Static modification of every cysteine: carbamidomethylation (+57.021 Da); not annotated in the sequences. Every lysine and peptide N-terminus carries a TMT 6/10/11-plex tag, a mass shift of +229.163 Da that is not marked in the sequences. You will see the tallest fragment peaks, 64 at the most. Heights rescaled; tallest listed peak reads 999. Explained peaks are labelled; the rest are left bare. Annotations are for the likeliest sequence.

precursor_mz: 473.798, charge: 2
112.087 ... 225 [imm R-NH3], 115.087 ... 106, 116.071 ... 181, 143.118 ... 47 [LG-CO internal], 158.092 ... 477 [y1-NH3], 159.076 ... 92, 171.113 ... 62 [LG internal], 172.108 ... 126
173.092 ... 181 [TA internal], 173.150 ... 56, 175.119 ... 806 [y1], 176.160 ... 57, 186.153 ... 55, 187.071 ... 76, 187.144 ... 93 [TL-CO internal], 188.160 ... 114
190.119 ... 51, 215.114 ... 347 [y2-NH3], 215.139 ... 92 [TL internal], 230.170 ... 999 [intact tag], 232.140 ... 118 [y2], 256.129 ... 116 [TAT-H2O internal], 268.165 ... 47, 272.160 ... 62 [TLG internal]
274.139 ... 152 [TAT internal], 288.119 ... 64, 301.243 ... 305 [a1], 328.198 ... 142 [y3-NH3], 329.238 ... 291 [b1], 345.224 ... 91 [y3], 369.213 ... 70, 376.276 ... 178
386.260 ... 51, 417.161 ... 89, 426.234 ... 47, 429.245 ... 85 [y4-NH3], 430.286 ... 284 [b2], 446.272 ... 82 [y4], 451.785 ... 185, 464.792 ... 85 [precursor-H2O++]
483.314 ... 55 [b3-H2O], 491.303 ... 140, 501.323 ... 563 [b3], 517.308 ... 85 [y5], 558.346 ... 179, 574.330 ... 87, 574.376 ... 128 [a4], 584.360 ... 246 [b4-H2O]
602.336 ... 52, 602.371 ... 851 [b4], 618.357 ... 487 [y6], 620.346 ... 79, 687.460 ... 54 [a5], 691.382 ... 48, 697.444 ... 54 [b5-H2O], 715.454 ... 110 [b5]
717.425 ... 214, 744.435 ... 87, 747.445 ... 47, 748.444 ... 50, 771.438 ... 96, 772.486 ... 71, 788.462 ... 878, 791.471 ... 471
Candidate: VTATLGR (high)
Formula: C38[13C]4H76N11[15N]O12
Share of listed intensity explained: 65%
Bonds covered: 6 of 6
Precursor neutral mass: 945.581 Da
Residues whose order the peaks leave open: none

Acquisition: The sample was prepared from Drosophila melanogaster. Conditions of this sample: material: embryos; time: 18-24 h after egg laying; extract: anti-HA immunoprecipitation; mixed conditions: BRWD3-HA IP and Oregon-R control IP, 3 replicates each. Proteolysis: trypsin. Setup: Orbitrap Fusion, HCD.